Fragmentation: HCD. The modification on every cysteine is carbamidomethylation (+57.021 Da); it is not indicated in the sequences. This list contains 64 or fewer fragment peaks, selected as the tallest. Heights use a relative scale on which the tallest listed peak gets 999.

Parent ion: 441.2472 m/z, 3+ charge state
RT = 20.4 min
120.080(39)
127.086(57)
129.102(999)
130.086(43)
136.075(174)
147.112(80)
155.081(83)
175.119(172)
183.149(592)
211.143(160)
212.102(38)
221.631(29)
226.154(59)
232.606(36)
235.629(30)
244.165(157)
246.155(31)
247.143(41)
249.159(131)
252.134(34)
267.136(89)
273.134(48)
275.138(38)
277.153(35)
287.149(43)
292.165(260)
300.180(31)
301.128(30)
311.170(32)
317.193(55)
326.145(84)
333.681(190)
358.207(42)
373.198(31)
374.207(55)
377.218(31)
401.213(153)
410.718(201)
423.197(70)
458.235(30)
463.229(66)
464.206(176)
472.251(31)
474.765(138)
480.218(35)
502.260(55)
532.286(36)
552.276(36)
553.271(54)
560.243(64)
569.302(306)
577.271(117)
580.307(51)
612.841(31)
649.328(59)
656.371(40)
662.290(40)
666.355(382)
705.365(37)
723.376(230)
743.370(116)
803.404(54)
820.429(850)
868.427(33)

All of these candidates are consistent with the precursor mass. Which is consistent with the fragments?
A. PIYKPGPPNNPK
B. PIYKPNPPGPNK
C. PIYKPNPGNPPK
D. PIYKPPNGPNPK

(A)

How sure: 0.99
What each peak is:
147.112	y1
244.165	y2
358.207	y3
472.251	y4
569.302	y5
666.355	y6
333.681	y6^2
723.376	y7
820.429	y8
410.718	y8^2
474.765	y9^2
612.841	y11^2
211.143	b2
374.207	b3
300.180	b5^2
656.371	b6
377.218	b7^2
129.102	y1-H2O
130.086	y1-NH3
226.154	y2-H2O
552.276	y5-NH3
649.328	y6-NH3
803.404	y8-NH3
183.149	a2
127.086	int PG-CO
155.081	int PG
212.102	int PN
249.159	int IY-CO
252.134	int PGP
277.153	int IY
292.165	int YK
326.145	int PNN
423.197	int PPNN
463.229	int PGPPN
577.271	int PGPPNN
136.075	imm(Y)